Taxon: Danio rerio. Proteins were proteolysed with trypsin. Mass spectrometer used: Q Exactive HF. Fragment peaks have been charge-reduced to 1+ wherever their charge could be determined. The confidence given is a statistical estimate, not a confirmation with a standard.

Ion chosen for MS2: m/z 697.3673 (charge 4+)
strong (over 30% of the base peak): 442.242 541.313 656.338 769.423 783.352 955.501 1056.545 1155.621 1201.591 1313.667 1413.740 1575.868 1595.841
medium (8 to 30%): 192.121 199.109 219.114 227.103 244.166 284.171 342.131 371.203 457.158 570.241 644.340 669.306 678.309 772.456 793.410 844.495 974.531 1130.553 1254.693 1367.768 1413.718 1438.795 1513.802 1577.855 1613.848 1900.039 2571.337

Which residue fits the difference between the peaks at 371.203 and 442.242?
Taking the difference yields 71.039, in agreement with alanine (A), residue mass 71.037.

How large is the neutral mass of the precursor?
2785.440 Da, where the mass equals 4 times (m/z − 1.00728).

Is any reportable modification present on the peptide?
No.

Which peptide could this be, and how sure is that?
AFPEDDLVNPIHALVVTWLDVASHK (prob. 0.99)

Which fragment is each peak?
y2 at 284.171; y3 at 371.203; y4 at 442.242; y5 at 541.313; y6 at 656.338; y7 at 769.423; y8 at 955.501; y9 at 1056.545; y10 at 1155.621; y11 at 1254.693; y12 at 1367.768; y13 at 1438.795; y14 at 1575.868; y17 at 1900.039; b2 at 219.114; b15-H2O at 1613.848; int(PE-CO) at 199.109; int(PE) at 227.103; int(PED) at 342.131; int(PEDD) at 457.158; int(PEDDL) at 570.241; int(PEDDLV) at 669.306